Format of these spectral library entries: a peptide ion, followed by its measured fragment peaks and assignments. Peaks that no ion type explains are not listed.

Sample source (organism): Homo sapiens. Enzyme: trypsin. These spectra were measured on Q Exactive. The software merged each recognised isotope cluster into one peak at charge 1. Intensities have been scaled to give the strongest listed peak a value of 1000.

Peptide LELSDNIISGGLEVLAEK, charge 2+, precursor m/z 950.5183
147.112  91 [y1]; 173.128  28 [int LS-CO]; 183.112  26 [int LS-H2O]; 201.122  30 [int LS]; 215.138  157 [a2]; 243.132  326 [b2]; 258.143  33 [y2-H2O]; 276.154  59 [y2]; 317.108  28 [int SDN]; 343.159  27 [int DNI]
347.191  166 [y3]; 356.215  75 [b3]; 430.189  154 [int LSDN]; 460.273  210 [y4]; 558.274  30 [b5]; 559.342  36 [y5]; 654.314  61 [b6-H2O]; 655.283  161 [b6-NH3]; 672.313  150 [b6]; 688.379  98 [y6]
757.408  34 [a7]; 767.395  28 [b7-H2O]; 768.377  87 [b7-NH3]; 785.399  217 [b7]; 858.481  69 [y8]; 915.513  323 [y9]; 1002.541  913 [y10]; 1115.624  1000 [y11]; 1228.719  181 [y12]; 1342.764  121 [y13]
1457.760  125 [y14]; 1544.813  165 [y15]
Estimated probability: 99%